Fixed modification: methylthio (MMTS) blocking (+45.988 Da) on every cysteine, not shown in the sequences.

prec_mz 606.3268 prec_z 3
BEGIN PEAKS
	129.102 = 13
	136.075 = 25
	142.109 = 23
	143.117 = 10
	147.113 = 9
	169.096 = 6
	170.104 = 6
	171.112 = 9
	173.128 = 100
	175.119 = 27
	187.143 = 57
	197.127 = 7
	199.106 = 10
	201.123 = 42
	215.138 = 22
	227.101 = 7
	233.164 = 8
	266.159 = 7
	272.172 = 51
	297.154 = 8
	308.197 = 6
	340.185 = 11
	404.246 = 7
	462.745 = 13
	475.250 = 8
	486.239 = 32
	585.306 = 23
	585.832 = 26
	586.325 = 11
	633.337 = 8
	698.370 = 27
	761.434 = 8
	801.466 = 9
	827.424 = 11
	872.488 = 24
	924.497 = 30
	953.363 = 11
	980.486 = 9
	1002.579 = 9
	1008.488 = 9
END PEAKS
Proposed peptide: SLSLMDPALQKPFNQK (probable, 90%)
Mods: none
Monoisotopic mass: 1815.9553 Da
Mass error: +1.8 ppm
Intensity explained: 31%
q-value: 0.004
Source protein: SRP-independent targeting protein 1 (SND1, Q04007)
Protein positions: 540-555
Species: Saccharomyces cerevisiae
Neutral mass: 1815.959 Da
Residues whose order the peaks leave open: S1-L2, S3-D6, P7-A8, L9-Q10, P12-Q15
Fragment ions:
| m/z | ion |
|---|---|
| 173.13 | a2 |
| 201.12 | b2 |
| 585.83 | y10²⁺ |
| 129.10 | y1-H2O |
| 827.42 | b15-NH3²⁺ |
| 147.11 | y1 |
| 1002.58 | y8 |
| 633.34 | y5 |
| 761.43 | y6 |

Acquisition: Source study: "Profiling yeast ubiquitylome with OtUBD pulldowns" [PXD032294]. The material is from Saccharomyces cerevisiae. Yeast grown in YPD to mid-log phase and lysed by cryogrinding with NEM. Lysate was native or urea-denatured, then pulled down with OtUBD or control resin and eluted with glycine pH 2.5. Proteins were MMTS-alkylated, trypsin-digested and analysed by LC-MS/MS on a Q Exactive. The protease used was trypsin. Measurements were performed with Q Exactive as the instrument.